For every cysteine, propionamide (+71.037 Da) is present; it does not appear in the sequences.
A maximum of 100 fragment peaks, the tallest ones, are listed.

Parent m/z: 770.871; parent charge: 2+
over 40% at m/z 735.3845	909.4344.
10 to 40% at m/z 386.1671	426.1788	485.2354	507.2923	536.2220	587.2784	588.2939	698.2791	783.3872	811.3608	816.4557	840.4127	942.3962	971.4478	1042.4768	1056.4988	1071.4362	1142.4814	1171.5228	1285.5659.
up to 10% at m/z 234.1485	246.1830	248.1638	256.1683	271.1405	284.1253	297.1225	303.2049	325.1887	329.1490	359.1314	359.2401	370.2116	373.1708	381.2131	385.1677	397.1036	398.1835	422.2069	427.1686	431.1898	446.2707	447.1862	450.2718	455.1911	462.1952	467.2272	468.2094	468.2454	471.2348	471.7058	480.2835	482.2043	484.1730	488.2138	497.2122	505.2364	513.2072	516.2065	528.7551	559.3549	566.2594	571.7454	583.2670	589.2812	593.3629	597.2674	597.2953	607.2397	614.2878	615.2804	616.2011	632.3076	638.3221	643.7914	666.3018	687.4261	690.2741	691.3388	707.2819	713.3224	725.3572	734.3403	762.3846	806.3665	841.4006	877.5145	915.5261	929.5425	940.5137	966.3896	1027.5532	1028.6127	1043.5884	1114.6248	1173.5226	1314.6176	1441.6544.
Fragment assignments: 246.18 [y2] | 303.20 [y3] | 450.27 [y4] | 507.29 [y5] | 638.32 [y6] | 735.38 [y7] | 909.43 [y8] | 1056.50 [y9] | 528.76 [y9++] | 1171.52 [y10] | 1285.57 [y11] | 1441.65 [y13] | 256.17 [b3] | 370.21 [b4] | 485.24 [b5] | 632.31 [b6] | 467.23 [b5-H2O] | 468.21 [b5-NH3] | 614.29 [b6-H2O] | 615.28 [b6-NH3] | 271.14 [int. GVN] | 386.17 [int. GVND] | 589.28 [int. PMGFGV]
Peptide call: VGVNDFCPMGFGVK (0.99)
Elemental formula: C69H105N17O19S2; Monoisotopic mass: 1539.7214 Da; Intensity explained: 39%; Protein match: Biglycan (BGN, P21810); Precursor neutral mass: 1539.727 Da

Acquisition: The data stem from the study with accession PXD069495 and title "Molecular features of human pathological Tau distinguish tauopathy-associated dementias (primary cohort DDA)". The origin of the sample is Homo sapiens. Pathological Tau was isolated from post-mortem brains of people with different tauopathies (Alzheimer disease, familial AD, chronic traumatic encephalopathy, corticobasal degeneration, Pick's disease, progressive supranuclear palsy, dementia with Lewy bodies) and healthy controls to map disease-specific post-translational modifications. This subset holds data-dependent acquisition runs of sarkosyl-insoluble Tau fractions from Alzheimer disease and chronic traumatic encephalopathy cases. Sample conditions: material: cerebral cortex; clinical group: Alzheimer disease; extract: sarkosyl-insoluble fraction. Enzyme: trypsin. The experiment used timsTOF Pro as its mass spectrometer.